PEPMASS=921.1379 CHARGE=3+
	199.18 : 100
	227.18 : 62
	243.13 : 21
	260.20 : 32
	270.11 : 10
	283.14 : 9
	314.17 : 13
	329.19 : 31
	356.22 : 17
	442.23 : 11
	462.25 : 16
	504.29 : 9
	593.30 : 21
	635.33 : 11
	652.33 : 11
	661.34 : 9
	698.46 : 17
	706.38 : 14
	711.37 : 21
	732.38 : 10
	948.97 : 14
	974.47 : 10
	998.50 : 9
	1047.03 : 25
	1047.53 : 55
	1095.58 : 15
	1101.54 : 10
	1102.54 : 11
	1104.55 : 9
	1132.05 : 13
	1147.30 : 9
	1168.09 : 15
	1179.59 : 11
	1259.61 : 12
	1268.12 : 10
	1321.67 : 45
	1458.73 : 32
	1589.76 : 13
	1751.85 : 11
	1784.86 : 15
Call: ILEAGANPVIGHMHPEIFEIMSDIK
Certainty: very high
Chemical formula: C124H197N31O36S2 | Calculated monoisotopic mass: 2760.3979 Da | Error: -2.2 ppm | Bonds covered: 14 of 24 | Measured neutral mass: 2760.392 Da | Residues whose order the peaks leave open: G5-N7, I10-H12, P15-E16, I17-E19, S22-D23, I24-K25
Annotated peaks: 260.20 is y2 +IK; 462.25 is y4 +SD; 593.30 is y5 +M; 706.38 is y6 +I; 1095.58 is y9 +IFE; 1321.67 is y11 +PE; 661.34 is y11 2+; 1458.73 is y12 +H; 1589.76 is y13 +M; 948.97 is y16 2+ +IGH; 998.50 is y17 2+ +V; 1047.03 is y18 2+ +P; 1168.09 is y21 2+ +GAN; 1268.12 is y23 2+ +EA; 227.18 is b2 +IL; 356.22 is b3 +E; 1259.61 is y23-NH3 2+; 652.33 is b7-NH3; 199.18 is a2; 243.13 is int(LE); 283.14 is int(ANP); 314.17 is int(LEA); 504.29 is int(PVIGH); 635.33 is int(PVIGHM); 1047.53 is y18 2+ M+1

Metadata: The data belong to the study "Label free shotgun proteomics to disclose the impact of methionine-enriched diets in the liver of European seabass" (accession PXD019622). Species: Dicentrarchus labrax. Experimental condition: material: liver; time: 85 days of feeding. The digest was prepared with trypsin. Note that the instrument was Q Exactive.